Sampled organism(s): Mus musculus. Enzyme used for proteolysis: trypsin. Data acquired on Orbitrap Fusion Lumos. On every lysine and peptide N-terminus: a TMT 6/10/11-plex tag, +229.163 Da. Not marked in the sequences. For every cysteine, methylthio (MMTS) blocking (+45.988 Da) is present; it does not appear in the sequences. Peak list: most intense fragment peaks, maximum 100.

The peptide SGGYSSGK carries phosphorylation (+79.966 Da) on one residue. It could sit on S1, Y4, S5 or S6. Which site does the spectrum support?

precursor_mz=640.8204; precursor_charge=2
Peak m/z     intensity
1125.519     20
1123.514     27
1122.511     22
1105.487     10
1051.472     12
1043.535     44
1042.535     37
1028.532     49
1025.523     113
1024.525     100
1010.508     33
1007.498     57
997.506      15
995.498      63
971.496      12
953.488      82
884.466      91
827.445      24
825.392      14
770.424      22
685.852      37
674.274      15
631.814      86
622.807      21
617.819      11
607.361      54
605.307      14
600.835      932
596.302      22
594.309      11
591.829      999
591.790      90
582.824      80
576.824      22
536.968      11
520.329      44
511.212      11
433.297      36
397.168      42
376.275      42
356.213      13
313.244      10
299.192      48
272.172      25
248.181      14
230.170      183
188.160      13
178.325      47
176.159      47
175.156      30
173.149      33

The site of modification is S1; the peptide is S[+79.9663]GGYSSGK. The evidence from b1 at 397.168, y6 at 827.445 and y7 at 884.466 fits S1 and not Y4. b1 at 397.168, y4 at 607.361 and y7 at 884.466 can be explained by S1 but not by S5. Judged by y3 at 520.329, y4 at 607.361 and y7 at 884.466, the fit is to S1 and not to S6.

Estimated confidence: 99%
Peak annotations:
376.275: y1 +K
433.297: y2 +G
520.329: y3 +S
607.361: y4 +S
770.424: y5 +Y
827.445: y6 +G
884.466: y7 +G
397.168: b1 +S[+79.9663]
511.212: b3 +GG
674.274: b4 +Y
356.213: b2-H3PO4
591.829: parent-H3PO4^2
631.814: parent-H2O^2
230.170: cleaved tag